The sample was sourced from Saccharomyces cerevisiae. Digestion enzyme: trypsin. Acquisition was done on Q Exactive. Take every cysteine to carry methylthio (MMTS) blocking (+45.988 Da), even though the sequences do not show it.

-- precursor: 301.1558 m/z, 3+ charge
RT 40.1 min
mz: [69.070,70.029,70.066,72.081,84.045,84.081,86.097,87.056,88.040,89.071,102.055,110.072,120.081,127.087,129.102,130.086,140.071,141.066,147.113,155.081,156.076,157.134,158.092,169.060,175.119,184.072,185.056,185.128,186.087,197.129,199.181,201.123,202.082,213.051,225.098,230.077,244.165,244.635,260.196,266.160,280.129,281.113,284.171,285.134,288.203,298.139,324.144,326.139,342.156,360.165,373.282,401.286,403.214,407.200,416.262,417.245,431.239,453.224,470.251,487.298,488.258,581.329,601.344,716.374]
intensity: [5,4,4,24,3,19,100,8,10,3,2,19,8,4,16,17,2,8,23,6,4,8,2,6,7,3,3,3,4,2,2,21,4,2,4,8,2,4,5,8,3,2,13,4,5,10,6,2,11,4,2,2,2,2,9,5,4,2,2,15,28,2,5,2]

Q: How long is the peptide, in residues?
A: Length: 8 residues.

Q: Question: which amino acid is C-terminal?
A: Lysine (K)

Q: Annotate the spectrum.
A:
* 84.081 = K-NH3 immonium
* 86.097 = L/I immonium
* 87.056 = N immonium
* 88.040 = D immonium
* 110.072 = H immonium
* 120.081 = F immonium
* 129.102 = y1-H2O
* 130.086 = y1-NH3
* 147.113 = y1
* 158.092 = a2
* 169.060 = b2-NH3
* 186.087 = b2
* 202.082 = int ND-CO
* 230.077 = int ND
* 244.635 = y4^2+
* 266.160 = y2-H2O
* 284.171 = y2
* 285.134 = int FH
* 342.156 = int GFH
* 407.200 = y7-NH3^2+
* 431.239 = y3
* 470.251 = y4-H2O
* 488.258 = y4
* 601.344 = y5
* 716.374 = y6

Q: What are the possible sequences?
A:
#1 ANDIGFHK (near certain)

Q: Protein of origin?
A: Small ribosomal subunit protein uS14B (RPS29B, P41058), residues 47 to 54.

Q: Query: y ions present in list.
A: y1, y2, y3, y4, y5 and y6.

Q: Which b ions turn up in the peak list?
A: b2.